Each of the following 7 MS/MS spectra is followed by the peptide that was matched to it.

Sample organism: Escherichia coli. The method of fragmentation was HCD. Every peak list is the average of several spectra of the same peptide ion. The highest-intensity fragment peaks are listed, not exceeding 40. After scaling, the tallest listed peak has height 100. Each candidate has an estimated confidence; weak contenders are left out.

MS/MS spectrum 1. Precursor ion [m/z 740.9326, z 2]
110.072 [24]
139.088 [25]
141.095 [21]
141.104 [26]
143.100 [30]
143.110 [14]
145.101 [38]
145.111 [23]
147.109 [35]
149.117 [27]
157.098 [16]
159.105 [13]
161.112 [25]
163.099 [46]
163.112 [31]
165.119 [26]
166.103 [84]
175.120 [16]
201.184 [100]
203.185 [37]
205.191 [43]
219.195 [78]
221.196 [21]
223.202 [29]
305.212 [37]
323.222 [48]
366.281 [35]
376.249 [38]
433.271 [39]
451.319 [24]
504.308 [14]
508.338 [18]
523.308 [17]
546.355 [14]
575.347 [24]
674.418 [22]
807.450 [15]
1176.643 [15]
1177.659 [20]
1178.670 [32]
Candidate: (itraq8)-AQAVSPDGK(itraq8) (prob. 0.90)
Assigned peaks: 305.212 tag ion | 376.249 b1 | 451.319 y1 | 504.308 b2 | 508.338 y2 | 575.347 b3 | 674.418 b4 | 807.450 y5

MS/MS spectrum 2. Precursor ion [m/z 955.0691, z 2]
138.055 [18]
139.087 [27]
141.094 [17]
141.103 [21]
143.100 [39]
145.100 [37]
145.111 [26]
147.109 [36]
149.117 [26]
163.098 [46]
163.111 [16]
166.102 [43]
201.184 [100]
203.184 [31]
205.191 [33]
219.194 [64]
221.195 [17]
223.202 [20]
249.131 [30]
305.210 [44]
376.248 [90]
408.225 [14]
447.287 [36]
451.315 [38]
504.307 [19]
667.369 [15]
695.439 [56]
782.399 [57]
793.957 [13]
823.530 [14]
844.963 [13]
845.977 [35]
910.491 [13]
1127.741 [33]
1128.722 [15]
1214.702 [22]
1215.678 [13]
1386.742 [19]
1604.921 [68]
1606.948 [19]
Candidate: (itraq8)-AAGYDK(itraq8)PFK(itraq8) (prob. 0.99)
Assigned peaks: 305.210 tag ion | 376.248 b1 | 447.287 b2 | 451.315 y1 | 504.307 b3 | 667.369 b4 | 695.439 y3 | 782.399 b5 | 1127.741 y4 | 1214.702 b6

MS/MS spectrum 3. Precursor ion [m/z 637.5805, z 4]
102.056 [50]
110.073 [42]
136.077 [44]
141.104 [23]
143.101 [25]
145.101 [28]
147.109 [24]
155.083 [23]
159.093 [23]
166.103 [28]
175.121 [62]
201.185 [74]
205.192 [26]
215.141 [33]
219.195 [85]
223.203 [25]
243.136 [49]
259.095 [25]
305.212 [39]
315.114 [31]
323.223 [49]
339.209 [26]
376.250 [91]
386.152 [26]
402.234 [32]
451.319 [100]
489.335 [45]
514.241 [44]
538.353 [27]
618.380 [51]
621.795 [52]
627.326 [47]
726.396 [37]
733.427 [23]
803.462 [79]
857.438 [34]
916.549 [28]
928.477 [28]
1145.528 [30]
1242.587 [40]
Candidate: (itraq8)-ALENALLEFPGC(cam)AMVISHDR (prob. 0.99)
Assigned peaks: 102.056 imm E | 110.073 imm H | 155.083 int PG | 175.121 y1 | 215.141 int LE-CO | 243.136 int LE | 305.212 tag ion | 315.114 int PGC(cam) | 376.250 b1 | 386.152 int PGC(cam)A | 489.335 b2 | 514.241 y4 | 618.380 b3 | 621.795 y11++ | 627.326 y5 | 726.396 y6 | 803.462 b5 | 857.438 y7 | 916.549 b6 | 928.477 y8 | 1145.528 y10 | 1242.587 y11

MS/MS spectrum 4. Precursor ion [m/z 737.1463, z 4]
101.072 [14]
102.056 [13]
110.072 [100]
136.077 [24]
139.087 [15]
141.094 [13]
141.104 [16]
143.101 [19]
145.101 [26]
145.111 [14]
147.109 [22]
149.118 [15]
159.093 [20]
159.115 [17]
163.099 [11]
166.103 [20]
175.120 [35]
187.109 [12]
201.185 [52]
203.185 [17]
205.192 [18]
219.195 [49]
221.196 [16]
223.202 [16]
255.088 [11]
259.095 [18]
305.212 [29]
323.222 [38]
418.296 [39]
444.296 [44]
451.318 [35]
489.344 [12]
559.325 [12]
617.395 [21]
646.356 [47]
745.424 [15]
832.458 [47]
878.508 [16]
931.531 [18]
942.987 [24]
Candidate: (itraq8)-IAQFNVVSEAHNEGTIVSVSDGVIR (prob. 0.90)
Assigned peaks: 101.072 imm Q | 102.056 imm E | 110.072 imm H | 159.115 int VS-CO | 175.120 y1 | 187.109 int VS | 305.212 tag ion | 418.296 b1 | 444.296 y4 | 559.325 y5 | 617.395 b3 | 646.356 y6 | 745.424 y7 | 832.458 y8 | 878.508 b5 | 931.531 y9 | 942.987 b15-NH3++

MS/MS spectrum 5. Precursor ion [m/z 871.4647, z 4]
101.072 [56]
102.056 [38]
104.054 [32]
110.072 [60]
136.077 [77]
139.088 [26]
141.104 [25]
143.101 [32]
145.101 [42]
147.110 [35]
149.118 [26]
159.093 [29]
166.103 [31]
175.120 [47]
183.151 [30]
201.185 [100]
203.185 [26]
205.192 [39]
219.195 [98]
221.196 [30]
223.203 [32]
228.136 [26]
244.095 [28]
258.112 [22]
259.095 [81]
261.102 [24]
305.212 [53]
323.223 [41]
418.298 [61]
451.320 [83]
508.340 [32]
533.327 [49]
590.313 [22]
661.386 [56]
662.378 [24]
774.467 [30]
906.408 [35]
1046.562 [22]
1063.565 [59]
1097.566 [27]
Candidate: (itraq8)-IDQLSSDVQTLNAK(itraq8)VDQLSNDVNAMR (prob. 0.90)
Assigned peaks: 101.072 imm Q | 104.054 imm M | 175.120 y1 | 305.212 tag ion | 418.298 b1 | 533.327 b2 | 590.313 y5 | 661.386 b3 | 662.378 b3 isotope | 774.467 b4 | 906.408 y8 | 1046.562 y16++ | 1063.565 b7

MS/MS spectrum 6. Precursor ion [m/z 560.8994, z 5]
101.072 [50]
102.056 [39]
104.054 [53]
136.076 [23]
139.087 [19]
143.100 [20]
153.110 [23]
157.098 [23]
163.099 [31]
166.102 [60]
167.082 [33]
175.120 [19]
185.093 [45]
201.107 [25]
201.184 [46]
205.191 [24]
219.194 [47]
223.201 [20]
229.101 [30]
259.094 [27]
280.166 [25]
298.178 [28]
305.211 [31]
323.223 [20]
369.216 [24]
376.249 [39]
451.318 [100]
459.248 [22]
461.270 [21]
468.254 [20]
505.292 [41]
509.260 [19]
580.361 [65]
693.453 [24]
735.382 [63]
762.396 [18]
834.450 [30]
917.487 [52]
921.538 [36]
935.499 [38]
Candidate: (itraq8)-AETSSATTAQQMPSLAPMLEK(itraq8) (prob. 0.90)
Assigned peaks: 101.072 imm Q | 102.056 imm E | 104.054 imm M | 280.166 int PSL-H2O | 298.178 int PSL | 305.211 tag ion | 369.216 int PSLA | 376.249 b1 | 451.318 y1 | 461.270 y5++ | 505.292 b2 | 580.361 y2 | 762.396 b5-H2O | 921.538 y5

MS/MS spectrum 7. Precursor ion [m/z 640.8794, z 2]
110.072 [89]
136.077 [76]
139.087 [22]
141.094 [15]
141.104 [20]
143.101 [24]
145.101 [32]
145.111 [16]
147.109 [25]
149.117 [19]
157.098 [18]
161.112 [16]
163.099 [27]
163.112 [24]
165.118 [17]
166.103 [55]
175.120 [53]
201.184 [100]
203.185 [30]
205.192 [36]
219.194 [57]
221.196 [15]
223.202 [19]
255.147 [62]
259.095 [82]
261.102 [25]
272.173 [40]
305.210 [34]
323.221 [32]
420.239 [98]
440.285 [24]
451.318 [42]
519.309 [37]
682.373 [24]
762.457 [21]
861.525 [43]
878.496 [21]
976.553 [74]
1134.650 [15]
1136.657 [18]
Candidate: (itraq8)-DVYLTIPR (prob. 0.99)
Assigned peaks: 136.077 imm Y | 175.120 y1 | 255.147 y2-NH3 | 272.173 y2 | 305.210 tag ion | 420.239 b1 | 519.309 b2 | 682.373 b3 | 762.457 y6 | 861.525 y7 | 878.496 b5-H2O